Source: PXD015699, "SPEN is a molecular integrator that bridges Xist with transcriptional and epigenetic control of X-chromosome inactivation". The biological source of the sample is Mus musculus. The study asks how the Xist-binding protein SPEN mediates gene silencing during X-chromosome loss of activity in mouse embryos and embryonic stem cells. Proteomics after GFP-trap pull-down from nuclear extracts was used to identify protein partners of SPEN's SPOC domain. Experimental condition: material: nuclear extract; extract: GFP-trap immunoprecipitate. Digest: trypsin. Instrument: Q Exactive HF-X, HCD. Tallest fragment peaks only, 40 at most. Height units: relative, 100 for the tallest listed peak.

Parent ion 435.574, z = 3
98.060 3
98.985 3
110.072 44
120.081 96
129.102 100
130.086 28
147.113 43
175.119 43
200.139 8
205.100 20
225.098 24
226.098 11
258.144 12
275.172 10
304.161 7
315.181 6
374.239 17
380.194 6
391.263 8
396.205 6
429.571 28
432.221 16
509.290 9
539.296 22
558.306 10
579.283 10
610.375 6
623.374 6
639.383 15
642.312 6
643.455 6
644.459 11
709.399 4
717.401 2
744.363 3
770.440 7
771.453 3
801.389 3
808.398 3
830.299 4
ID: QVLRQTFQER, 99%
Mods: none; Elemental formula: C56H93N19O17; Calculated monoisotopic mass: 1303.6997 Da; Cleavages seen: 6 of 9; Protein: Transcription elongation factor SPT6 (Supt6h, Q62383); Organism: Mus musculus; Measured neutral mass: 1303.700 Da; Order taken from the database: Q1-V2, L3-R4, Q5-T6
Fragment annotation: 120.081 [imm F]; 175.119 [y1]; 200.139 [a2]; 304.161 [y2]; 429.571 [prec-H2O+++]; 432.221 [y3]; 539.296 [y8++]; 579.283 [y4]; 709.399 [b6-NH3]; 808.398 [y6]